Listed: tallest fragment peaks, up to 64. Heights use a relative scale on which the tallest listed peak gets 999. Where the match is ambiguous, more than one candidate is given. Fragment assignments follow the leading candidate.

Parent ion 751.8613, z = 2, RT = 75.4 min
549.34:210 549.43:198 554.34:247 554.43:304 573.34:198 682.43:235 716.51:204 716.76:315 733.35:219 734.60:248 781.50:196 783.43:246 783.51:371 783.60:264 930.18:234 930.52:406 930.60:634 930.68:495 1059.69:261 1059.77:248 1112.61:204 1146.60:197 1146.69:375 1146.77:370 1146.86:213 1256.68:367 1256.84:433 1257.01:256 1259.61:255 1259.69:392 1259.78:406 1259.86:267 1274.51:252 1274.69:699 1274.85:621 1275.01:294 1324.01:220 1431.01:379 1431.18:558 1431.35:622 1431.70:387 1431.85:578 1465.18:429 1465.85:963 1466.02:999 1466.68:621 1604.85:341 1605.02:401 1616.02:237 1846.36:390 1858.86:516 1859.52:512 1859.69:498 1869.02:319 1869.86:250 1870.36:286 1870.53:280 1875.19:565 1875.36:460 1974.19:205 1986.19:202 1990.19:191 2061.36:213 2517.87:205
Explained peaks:
554.43 → y4
682.43 → y5 +Q
783.51 → y6 +T
930.60 → y7 +F
1059.69 → y8 +E
1146.69 → y9 +S
1274.69 → y10 +Q
573.34 → b5
1112.61 → b9
1259.78 → b10 +F
Ranking:
#1 VEQSEFTQYFPK: 0.90
Chemical formula: C70H99N15O22
Monoisotopic mass: 1501.7089 Da
Error: -0.6 ppm
Bond coverage: 9 of 11
Source protein: Glycerol kinase (glpK, Q6MTY7)
Location: 32-43
Peptide ends: one end was not made by the enzyme

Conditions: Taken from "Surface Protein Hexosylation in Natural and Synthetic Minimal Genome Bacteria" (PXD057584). Species listed for the study: Mycoplasmoides genitalium G37 and Mycoplasma mycoides subsp. capri str. GM12. Experimental condition: strain: JCVI-Syn3A; material: membrane-enriched cell fraction; genotype: synthetic minimal genome; medium: SP4 medium with 3 mg/mL maltose; time: stationary phase; extract: trypsin/Lys-C digest, C18 cleanup. The digest was prepared with trypsin. Instrument for these spectra: LTQ Orbitrap Velos Pro. Fragments were measured at unit resolution, so match them within 0.5 m/z.